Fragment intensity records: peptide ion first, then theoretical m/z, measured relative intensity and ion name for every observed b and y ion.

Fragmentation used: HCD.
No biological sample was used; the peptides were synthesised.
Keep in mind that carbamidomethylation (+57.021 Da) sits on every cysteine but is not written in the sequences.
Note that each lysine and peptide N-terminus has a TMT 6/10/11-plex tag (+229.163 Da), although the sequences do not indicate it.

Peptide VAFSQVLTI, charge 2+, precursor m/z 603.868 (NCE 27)
861.503 <100> "b6+"
762.435 <88> "b5+"
233.150 <73> "y2+"
974.587 <67> "b7+"
547.344 <13> "b3+"
346.234 <9> "y3+"
132.102 <6> "y1+"

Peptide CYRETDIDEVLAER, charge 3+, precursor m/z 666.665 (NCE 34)
527.745 <100> "b6++"
641.800 <73> "b8++"
175.119 <55> "y1+"
706.322 <52> "b9++"
716.394 <36> "y6+"
755.856 <36> "b10++"
944.505 <30> "y8+"
812.398 <21> "b11++"
831.421 <18> "y7+"
587.351 <15> "y5+"
912.438 <15> "b13++"
488.283 <12> "y4+"
847.917 <12> "b12++"
355.186 <9> "b3++"
375.199 <9> "y3+"
304.162 <6> "y2+"
390.201 <6> "b1+"
419.708 <6> "b4++"
553.264 <6> "b2+"
584.287 <6> "b7++"
470.231 <3> "b5++"
1059.532 <3> "y9+"

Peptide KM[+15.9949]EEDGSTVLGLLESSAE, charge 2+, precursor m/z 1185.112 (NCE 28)
989.034 <100> "b14++"
867.971 <91> "b12++"
924.513 <67> "b13++"
811.429 <47> "b11++"
1032.550 <40> "b15++"
782.918 <31> "b10++"
1111.585 <25> "b17++"
726.376 <24> "b9++"
1107.576 <23> "b5+"
1076.066 <19> "b16++"
635.288 <13> "y6+"
805.394 <12> "y8+"
918.478 <12> "y9+"
1451.745 <12> "b9+"
1564.829 <12> "b10+"
393.162 <6> "y4+"
522.204 <6> "y5+"
1262.647 <6> "y13+"
587.428 <5> "b1+"
748.372 <5> "y7+"
1734.935 <5> "b12+"
1352.677 <3> "b8+"
1621.851 <3> "b11+"

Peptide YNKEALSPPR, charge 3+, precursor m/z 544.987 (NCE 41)
532.811 <100> "b5++"
497.292 <70> "b4++"
589.353 <64> "b6++"
632.869 <56> "b7++"
175.119 <48> "y1+"
369.224 <42> "y3+"
640.378 <33> "y6+"
456.257 <25> "y4+"
432.771 <22> "b3++"
620.864 <20> "y9++"
393.234 <19> "b1+"
569.341 <15> "y5+"
769.420 <15> "y7+"
507.276 <10> "b2+"
563.843 <8> "y8++"
272.172 <7> "y2+"
1064.614 <5> "b5+"
993.577 <4> "b4+"
681.395 <3> "b8++"
1177.698 <2> "b6+"
1264.730 <1> "b7+"

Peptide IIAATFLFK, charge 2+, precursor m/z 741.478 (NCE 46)
343.254 <100> "b1+"
456.338 <54> "b2+"
527.375 <43> "b3+"
376.276 <38> "y1+"
598.413 <33> "b4+"
523.344 <31> "y2+"
699.460 <22> "b5+"
636.428 <10> "y3+"
783.497 <7> "y4+"
884.544 <5> "y5+"
955.581 <5> "y6+"
846.529 <4> "b6+"
959.613 <4> "b7+"
1026.619 <2> "y7+"

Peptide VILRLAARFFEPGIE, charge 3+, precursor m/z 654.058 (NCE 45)
329.239 <100> "b1+"
442.323 <91> "b2+"
148.060 <78> "y1+"
555.407 <50> "b3+"
415.219 <45> "y4+"
261.145 <36> "y2+"
356.258 <36> "b4++"
483.837 <24> "b7++"
773.477 <23> "b11++"
850.514 <18> "b13++"
561.887 <16> "b8++"
708.956 <11> "b10++"
448.318 <9> "b6++"
1249.658 <9> "y11+"
822.003 <8> "b12++"
635.421 <7> "b9++"
318.166 <5> "y3+"
711.508 <5> "b4+"
966.666 <5> "b7+"
1136.573 <5> "y10+"

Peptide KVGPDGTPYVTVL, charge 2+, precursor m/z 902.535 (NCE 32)
687.395 <100> "b9++"
736.929 <63> "b10++"
557.337 <49> "b7++"
787.453 <39> "b11++"
1113.667 <21> "b7+"
955.598 <12> "b5+"
587.428 <10> "b1+"
605.863 <10> "b8++"
686.497 <7> "b2+"
836.987 <6> "b12++"
231.170 <5> "y2+"
506.813 <5> "b6++"
743.518 <4> "b3+"
1373.783 <4> "b9+"
691.403 <3> "y6+"
1012.619 <3> "b6+"
1472.851 <2> "b10+"

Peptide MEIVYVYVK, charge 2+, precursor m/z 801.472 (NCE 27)
376.276 <100> "y1+"
702.406 <64> "b4+"
900.539 <49> "y5+"
603.337 <47> "b3+"
490.253 <45> "b2+"
638.407 <43> "y3+"
964.538 <42> "b6+"
865.469 <39> "b5+"
999.608 <39> "y6+"
737.476 <34> "y4+"
1226.669 <25> "b8+"
475.344 <23> "y2+"
1127.601 <23> "b7+"
361.211 <18> "b1+"
1112.692 <16> "y7+"